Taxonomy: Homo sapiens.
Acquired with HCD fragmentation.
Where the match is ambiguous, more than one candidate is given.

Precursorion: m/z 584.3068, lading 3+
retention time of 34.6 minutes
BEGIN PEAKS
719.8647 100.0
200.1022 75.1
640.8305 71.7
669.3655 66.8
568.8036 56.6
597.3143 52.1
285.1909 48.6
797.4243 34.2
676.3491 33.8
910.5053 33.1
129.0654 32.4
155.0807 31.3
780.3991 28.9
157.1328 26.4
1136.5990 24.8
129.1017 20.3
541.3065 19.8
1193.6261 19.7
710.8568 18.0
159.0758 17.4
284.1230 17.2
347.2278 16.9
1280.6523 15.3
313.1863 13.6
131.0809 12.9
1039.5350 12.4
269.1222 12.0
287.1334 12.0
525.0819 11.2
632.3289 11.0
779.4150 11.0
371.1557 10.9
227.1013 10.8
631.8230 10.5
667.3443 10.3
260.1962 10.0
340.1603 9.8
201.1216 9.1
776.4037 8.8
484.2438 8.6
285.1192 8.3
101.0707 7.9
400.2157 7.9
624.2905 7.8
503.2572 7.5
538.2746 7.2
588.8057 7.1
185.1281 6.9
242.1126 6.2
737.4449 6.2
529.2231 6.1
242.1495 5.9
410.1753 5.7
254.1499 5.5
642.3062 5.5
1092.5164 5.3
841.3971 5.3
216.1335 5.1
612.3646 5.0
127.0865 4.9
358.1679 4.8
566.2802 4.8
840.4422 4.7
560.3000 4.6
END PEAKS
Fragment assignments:
260.1962	y2+ +KL
347.2278	y3+ +S
541.3065	y5+ +GH
669.3655	y7+ +GA
797.4243	y8+ +Q
910.5053	y9+ +L
1136.5990	y11+ +PE
568.8036	y11++
1193.6261	y12+ +G
597.3143	y12++
1280.6523	y13+ +S
640.8305	y13++
676.3491	y14++ +A
719.8647	y15++ +S
776.4037	y16++ +I
840.4422	y18++ +GA
129.0654	b2+ +AG
200.1022	b3+ +A
313.1863	b4+ +I
400.2157	b5+ +S
841.3971	b10+
779.4150	y8-H2O+
780.3991	y8-NH3+
588.8057	y12-NH3++
631.8230	y13-H2O++
667.3443	y14-H2O++
710.8568	y15-H2O++
101.0707	a2+
285.1909	a4+
127.0865	GP-CO internal
131.0809	SA-CO internal
155.0807	GP internal
157.1328	AI-CO internal
159.0758	SA internal
185.1281	AI internal
201.1216	IS internal
216.1335	SK internal
227.1013	PE internal
242.1126	SGP internal
242.1495	LQ internal
284.1230	GPE internal
371.1557	SGPE internal
632.3289	y13-H2O++ isotope
Possible peptides:
  AGAISASGPELQGAGHSKL, probability 99%
Elemental formula: C74H123N23O26
Calculated mass: 1749.9010 Da
Precursor mass error: -1.4 ppm
Bonds covered: 14 of 18
Source protein: Neuroblast differentiation-associated protein AHNAK (AHNAK, Q09666)
Precursor neutral mass: 1749.899 Da
Residues whose order the peaks leave open: P9-E10, G13-A14, G15-H16, K18-L19